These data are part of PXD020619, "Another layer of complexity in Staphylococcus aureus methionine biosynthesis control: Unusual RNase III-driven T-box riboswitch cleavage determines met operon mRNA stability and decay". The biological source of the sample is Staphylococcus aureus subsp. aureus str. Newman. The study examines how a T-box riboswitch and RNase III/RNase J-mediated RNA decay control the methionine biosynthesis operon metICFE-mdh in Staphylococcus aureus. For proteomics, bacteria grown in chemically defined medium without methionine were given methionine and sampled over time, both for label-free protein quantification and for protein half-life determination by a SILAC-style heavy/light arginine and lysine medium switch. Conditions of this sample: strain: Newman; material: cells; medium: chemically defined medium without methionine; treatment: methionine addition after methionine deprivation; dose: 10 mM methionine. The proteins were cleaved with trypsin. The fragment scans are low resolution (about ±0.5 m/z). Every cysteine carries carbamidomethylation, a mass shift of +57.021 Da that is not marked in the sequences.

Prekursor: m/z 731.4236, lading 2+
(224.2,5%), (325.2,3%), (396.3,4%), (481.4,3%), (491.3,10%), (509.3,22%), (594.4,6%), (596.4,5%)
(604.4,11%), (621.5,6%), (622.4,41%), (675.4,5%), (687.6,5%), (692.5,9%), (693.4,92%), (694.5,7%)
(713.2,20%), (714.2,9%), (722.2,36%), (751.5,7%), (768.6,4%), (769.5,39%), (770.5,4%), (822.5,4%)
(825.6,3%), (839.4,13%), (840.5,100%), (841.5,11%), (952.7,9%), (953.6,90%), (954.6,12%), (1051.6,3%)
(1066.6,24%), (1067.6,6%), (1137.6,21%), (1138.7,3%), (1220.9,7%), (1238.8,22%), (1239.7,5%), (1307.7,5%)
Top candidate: SK[Label:13C(6)15N(2)]TAIIFPGQGAQK[Label:13C(6)15N(2)] [secure]
Elemental formula: C53[13C]12H108N14[15N]4O19
Calculated mass: 1460.8322 Da
Bond coverage: 9 of 13
Measured neutral mass: 1460.833 Da
Residues the ladder does not order: S1-K2, G9-Q10, G11-Q13
What each peak is:
(224.2,5%) = b_2, (325.2,3%) = b_3, (396.3,4%) = b_4, (481.4,3%) = a_5, (491.3,10%) = b_5-H2O, (509.3,22%) = b_5, (594.4,6%) = a_6, (596.4,5%) = y_6
(604.4,11%) = b_6-H2O, (621.5,6%) = unassigned, (622.4,41%) = b_6, (675.4,5%) = y_7-H2O, (687.6,5%) = unassigned, (692.5,9%) = unassigned, (693.4,92%) = y_7, (694.5,7%) = y_7 M+1
(713.2,20%) = unassigned, (714.2,9%) = unassigned, (722.2,36%) = precursor-H2O++, (751.5,7%) = b_7-H2O, (768.6,4%) = unassigned, (769.5,39%) = b_7, (770.5,4%) = b_7 M+1, (822.5,4%) = y_8-H2O
(825.6,3%) = unassigned, (839.4,13%) = unassigned, (840.5,100%) = y_8, (841.5,11%) = y_8 M+1, (952.7,9%) = unassigned, (953.6,90%) = y_9, (954.6,12%) = y_9 M+1, (1051.6,3%) = b_10
(1066.6,24%) = y_10, (1067.6,6%) = y_10 M+1, (1137.6,21%) = y_11, (1138.7,3%) = y_11 M+1, (1220.9,7%) = y_12-H2O, (1238.8,22%) = y_12, (1239.7,5%) = y_12 M+1, (1307.7,5%) = b_13